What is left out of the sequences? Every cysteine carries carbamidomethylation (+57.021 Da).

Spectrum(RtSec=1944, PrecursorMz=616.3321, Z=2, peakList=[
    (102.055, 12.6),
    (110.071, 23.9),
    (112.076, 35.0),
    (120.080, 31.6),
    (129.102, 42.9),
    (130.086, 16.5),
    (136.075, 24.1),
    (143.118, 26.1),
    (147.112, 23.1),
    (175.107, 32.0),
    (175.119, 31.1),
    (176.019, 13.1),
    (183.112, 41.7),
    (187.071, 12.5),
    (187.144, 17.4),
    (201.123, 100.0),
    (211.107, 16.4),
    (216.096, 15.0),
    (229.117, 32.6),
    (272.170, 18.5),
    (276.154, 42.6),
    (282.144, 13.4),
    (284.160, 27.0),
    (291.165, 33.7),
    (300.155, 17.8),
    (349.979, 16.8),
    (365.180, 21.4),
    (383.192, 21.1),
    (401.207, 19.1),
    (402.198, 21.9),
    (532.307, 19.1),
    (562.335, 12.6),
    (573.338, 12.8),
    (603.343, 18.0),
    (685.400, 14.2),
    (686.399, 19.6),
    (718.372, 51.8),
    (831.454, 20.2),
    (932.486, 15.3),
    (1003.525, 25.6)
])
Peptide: no peptide assigned
Measured neutral mass: 1230.650 Da

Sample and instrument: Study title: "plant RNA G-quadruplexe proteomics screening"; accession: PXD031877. Species of origin: Arabidopsis thaliana. Recorded for this sample: material: 7-day-old seedling lysate. Proteins were cut into peptides with trypsin. Acquired on Q Exactive HF-X.